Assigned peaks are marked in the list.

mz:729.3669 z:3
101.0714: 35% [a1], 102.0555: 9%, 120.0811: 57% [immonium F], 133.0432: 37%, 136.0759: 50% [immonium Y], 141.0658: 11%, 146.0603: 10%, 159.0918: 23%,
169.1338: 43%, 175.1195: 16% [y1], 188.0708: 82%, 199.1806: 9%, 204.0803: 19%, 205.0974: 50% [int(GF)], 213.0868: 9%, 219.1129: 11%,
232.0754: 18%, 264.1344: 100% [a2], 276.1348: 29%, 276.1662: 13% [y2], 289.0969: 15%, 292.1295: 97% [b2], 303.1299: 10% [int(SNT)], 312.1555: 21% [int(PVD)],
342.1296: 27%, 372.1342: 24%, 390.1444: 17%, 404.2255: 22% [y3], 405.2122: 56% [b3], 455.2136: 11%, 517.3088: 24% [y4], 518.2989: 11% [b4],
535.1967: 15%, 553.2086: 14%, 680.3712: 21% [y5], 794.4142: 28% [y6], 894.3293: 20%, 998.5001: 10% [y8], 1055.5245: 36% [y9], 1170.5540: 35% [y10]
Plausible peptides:
* [Carbamidomethyl]-AYLISNTPVDGGFNYIQTR | leaning
Observed mass: 2185.079 Da

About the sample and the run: This sample is of Rattus norvegicus origin. Sample conditions: method: nanoLC-MS/MS, data-dependent acquisition, label-free. Digestion enzyme: trypsin.